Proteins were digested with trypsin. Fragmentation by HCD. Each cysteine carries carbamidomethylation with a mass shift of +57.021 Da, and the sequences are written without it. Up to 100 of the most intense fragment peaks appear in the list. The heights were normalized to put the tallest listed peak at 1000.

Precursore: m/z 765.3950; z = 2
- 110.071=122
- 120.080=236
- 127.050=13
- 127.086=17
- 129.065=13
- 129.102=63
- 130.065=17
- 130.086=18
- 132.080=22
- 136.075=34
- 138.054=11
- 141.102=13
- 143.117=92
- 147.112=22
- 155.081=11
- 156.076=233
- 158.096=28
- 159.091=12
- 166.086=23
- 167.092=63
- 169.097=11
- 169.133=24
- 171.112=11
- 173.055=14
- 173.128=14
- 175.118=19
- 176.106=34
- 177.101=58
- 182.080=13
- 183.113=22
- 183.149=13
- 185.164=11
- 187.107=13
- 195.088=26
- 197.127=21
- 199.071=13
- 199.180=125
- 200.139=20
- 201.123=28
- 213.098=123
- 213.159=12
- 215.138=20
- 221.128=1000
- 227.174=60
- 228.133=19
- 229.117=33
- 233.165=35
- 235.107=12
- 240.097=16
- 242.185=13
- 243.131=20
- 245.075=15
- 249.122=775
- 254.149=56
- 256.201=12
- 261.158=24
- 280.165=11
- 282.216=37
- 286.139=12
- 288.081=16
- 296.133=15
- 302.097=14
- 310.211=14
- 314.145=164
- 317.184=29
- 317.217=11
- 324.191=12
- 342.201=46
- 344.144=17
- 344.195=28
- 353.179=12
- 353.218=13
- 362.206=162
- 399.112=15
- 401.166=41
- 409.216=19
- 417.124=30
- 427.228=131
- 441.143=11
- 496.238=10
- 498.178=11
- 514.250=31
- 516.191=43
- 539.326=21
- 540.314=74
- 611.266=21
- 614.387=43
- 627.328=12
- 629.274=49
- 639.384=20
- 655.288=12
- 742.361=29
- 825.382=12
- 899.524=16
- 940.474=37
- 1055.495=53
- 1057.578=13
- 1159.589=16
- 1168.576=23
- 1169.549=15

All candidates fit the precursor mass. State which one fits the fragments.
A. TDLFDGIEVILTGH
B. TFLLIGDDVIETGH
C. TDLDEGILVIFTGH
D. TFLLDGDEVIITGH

Option D, TFLLDGDEVIITGH.

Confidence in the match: 0.99
Ions assigned: a2 = 221.128, b2 = 249.122, immonium F = 120.080, y1 = 156.076, y3 = 314.145, b3 = 362.206, y4 = 427.228, int. LL-CO = 199.180, y2 = 213.098, immonium H = 110.071, y5 = 540.314, int. LL = 227.174, y10 = 1055.495, int. LLD = 342.201, int. LDGD = 401.166, y9 = 940.474, int. FL-CO = 233.165, int. LD = 229.117, int. DGDE = 417.124, int. LD-CO = 201.123, b3-H2O = 344.195, y2-H2O = 195.088, int. FL = 261.158, y11 = 1168.576, int. IT-H2O = 197.127, y6 = 639.384, int. IT = 215.138, y4-H2O = 409.216, int. DEV = 344.144, int. DGD = 288.081, y3-H2O = 296.133, int. DE = 245.075, int. GDE = 302.097, int. DG = 173.055, int. LDG = 286.139, int. VI = 213.159, int. VI-CO = 185.164